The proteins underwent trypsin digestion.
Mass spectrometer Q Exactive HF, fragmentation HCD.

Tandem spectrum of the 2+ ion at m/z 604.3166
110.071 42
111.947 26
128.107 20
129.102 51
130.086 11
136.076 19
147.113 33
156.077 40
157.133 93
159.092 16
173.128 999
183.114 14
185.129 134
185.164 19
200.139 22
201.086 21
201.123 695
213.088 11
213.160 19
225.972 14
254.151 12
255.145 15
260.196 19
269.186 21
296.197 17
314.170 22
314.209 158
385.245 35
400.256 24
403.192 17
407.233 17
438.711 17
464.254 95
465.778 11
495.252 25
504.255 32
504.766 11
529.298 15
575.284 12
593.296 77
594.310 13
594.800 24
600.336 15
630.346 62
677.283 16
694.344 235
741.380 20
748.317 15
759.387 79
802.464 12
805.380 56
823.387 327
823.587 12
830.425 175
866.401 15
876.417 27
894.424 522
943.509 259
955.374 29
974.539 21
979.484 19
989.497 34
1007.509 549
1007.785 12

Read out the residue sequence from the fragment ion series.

Since the precursor at m/z 604.3166 has charge 2+, its neutral mass is 1206.619 Da.

The y ladder begins at 19.018 (water plus a proton) and is read from the C-terminus:
y1 147.113: +128.095 = K
y2 260.196: +113.083 = L/I
y3 407.233: +147.037 = M(+15.99)
y4 464.254: +57.021 = G
y5 593.296: +129.042 = E
y6 694.344: +101.048 = T
y7 823.387: +129.043 = E
y8 894.424: +71.037 = A
y9 1007.509: +113.085 = L/I
Mass difference, last y ion to MH+: 200.12 = a gap that fits L/I + S, or T + V (order open)

The b series goes from the N-terminus, and its starting value is a proton (1.007):
b2 201.123: +200.116 = a gap that fits L/I + S, or T + V (order open)
b3 314.209: +113.086 = L/I
b4 385.245: +71.036 = A

What the steps support is <gap 200.116>LAETEGM[Oxidation]LK; they leave the rest open. L is written for L/I.

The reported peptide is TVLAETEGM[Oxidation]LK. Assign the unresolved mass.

200.116 Da is TV, whose residues add up to 200.116.
The peptide's calculated mass is 1206.617 Da.

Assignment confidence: 99%
Fragment assignments: {"129.102": "y1-H2O+", "130.086": "y1-NH3+", "147.113": "y1+", "157.133": "internal LA-CO", "173.128": "a2+", "183.114": "b2-H2O+", "185.129": "internal LA", "185.164": "internal VL-CO", "201.086": "internal AE", "201.123": "b2+", "213.160": "internal VL", "260.196": "y2+", "296.197": "b3-H2O+", "314.170": "internal LAE", "314.209": "b3+", "385.245": "b4+", "400.256": "y4-CH4SO+", "403.192": "y7-H2O++", "407.233": "y3+", "438.711": "y8-H2O++", "464.254": "y4+", "495.252": "y9-H2O++", "504.255": "y9++", "529.298": "y5-CH4SO+", "575.284": "y5-H2O+", "593.296": "y5+", "630.346": "y6-CH4SO+", "694.344": "y6+", "759.387": "y7-CH4SO+", "805.380": "y7-H2O+", "823.387": "y7+", "830.425": "y8-CH4SO+", "876.417": "y8-H2O+", "894.424": "y8+", "943.509": "y9-CH4SO+", "989.497": "y9-H2O+", "1007.509": "y9+"}